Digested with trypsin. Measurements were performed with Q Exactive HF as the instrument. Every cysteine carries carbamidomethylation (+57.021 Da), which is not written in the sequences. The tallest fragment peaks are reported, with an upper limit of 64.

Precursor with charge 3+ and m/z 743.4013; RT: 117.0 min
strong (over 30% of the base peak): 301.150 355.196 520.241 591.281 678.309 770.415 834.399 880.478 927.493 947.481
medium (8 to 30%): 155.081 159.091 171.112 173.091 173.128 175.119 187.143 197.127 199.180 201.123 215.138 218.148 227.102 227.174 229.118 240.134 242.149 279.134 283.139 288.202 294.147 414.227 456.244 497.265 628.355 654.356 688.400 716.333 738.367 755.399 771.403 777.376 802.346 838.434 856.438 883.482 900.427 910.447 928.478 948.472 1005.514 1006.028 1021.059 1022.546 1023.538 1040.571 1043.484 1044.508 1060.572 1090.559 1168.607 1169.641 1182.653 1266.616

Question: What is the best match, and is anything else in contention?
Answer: ATQITLNNALQLIGVSAPEKM(ox) (99%)

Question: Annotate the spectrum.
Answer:
294.147: y2
520.241: y4
591.281: y5
678.309: y6
777.376: y7
834.399: y8
947.481: y9
1060.572: y10
173.091: b2
301.150: b3
414.227: b4
856.438: b8
927.493: b9
1040.571: b10
456.244: y4-CH4SO
883.482: y9-CH4SO
155.081: b2-H2O
283.139: b3-H2O
497.265: b5-H2O
838.434: b8-H2O
1022.546: b10-H2O
1023.538: b10-NH3
171.112: int(IG)
187.143: int(IT-CO)
197.127: int(IT-H2O)
199.180: int(LI-CO)
215.138: int(IT)
227.102: int(PE)
227.174: int(LI)
242.149: int(QI)
355.196: int(PEK)